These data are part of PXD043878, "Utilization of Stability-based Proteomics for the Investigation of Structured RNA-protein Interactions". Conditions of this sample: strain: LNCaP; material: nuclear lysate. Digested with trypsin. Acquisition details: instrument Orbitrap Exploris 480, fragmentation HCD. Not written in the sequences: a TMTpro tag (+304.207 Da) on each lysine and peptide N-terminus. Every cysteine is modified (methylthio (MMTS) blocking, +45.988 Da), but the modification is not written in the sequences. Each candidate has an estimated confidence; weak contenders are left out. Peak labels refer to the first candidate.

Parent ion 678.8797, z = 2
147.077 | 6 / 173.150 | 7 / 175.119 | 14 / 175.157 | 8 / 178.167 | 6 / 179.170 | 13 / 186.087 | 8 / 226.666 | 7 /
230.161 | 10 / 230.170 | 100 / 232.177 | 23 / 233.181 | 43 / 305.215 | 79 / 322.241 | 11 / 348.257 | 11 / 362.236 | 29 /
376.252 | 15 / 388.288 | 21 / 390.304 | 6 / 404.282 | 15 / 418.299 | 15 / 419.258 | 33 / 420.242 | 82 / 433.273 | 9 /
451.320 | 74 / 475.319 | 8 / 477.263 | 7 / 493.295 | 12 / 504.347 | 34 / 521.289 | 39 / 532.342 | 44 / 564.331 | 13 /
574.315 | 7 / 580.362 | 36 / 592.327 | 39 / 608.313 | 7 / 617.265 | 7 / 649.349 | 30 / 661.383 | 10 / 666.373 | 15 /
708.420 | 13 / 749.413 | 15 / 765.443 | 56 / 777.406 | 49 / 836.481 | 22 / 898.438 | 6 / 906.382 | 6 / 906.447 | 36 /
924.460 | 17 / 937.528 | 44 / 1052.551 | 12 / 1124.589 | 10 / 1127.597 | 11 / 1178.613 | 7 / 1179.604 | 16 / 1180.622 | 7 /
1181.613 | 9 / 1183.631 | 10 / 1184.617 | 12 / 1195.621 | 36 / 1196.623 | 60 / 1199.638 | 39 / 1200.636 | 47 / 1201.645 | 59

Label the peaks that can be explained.
* 451.320 = y1+ +K
* 580.362 = y2+ +E
* 708.420 = y3+ +Q
* 765.443 = y4+ +G
* 836.481 = y5+ +A
* 937.528 = y6+ +T
* 420.242 = b1+ +D
* 521.289 = b2+ +T
* 592.327 = b3+ +A
* 649.349 = b4+ +G
* 777.406 = b5+ +Q
* 906.447 = b6+ +E
* 574.315 = b3-H2O+
* 493.295 = a2+
* 564.331 = a3+
* 749.413 = a5+
* 305.215 = tag ion

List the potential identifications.
DTAGQEK
Confidence: secure
Could also be: none close